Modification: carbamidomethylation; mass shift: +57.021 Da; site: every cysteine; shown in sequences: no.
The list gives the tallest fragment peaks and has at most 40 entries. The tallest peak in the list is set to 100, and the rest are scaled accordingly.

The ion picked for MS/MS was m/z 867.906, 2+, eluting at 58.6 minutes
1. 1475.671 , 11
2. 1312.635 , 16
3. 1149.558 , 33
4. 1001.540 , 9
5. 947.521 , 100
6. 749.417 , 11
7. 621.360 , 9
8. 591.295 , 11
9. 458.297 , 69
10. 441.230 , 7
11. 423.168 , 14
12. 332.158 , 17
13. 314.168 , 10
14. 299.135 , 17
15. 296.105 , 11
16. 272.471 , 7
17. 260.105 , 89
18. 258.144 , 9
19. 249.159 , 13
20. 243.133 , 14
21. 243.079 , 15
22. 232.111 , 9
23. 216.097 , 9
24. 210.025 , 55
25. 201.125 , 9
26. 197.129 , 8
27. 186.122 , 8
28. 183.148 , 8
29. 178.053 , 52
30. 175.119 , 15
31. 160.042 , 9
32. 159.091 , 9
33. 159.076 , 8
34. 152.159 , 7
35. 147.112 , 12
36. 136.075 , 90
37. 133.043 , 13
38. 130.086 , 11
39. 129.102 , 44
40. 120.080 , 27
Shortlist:
#1 VCYYSDPTGAYPTLK (0.99)
Chemical formula: C79H115N17O25S; Calculated monoisotopic mass: 1733.7971 Da; Cleavages seen: 7 of 14; Order not shown by the fragments: V1-C2, Y4-D6, P7-T8, G9-A10, P12-L14
Fragment assignments: 129.102 (y1-18), 130.086 (y1-17), 133.043 (imm(C(cam))), 136.075 (imm(Y)), 147.112 (y1), 159.076 (int TG), 232.111 (a2), 260.105 (b2), 332.158 (int AYP), 423.168 (b3), 458.297 (y4), 621.360 (y5), 749.417 (y7), 947.521 (y9), 1312.635 (y12)

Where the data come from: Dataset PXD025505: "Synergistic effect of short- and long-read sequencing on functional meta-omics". enzyme=trypsin. Which instrument? Q Exactive HF.